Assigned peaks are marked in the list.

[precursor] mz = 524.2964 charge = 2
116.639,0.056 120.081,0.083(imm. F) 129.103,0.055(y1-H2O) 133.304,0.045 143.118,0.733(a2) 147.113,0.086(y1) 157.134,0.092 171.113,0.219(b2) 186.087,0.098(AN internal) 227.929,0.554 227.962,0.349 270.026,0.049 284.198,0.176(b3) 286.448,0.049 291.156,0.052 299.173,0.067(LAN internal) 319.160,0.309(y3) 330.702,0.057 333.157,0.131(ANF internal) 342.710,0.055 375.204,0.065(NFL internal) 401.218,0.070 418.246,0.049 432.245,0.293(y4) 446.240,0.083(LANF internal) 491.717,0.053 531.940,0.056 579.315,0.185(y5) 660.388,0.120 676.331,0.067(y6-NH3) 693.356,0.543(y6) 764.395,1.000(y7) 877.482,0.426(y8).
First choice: GLLANFLGDK (0.99)
Mods: none
Chemical formula: C48H78N12O14
Precursor error: +2.1 ppm
Share of listed intensity explained: 73%
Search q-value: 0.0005
Precursor neutral mass: 1046.578 Da
Cleavage: one end was not made by the enzyme

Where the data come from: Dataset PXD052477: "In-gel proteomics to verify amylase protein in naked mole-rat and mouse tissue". Organisms in this study: Mus musculus and Heterocephalus glaber. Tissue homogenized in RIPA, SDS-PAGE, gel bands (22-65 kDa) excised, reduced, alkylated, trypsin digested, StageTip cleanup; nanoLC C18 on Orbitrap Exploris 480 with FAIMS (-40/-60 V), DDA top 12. The sample: extract: in-gel tryptic digest. Proteolysis: trypsin. MS2 spectra: HCD, acquired on Orbitrap Exploris 480.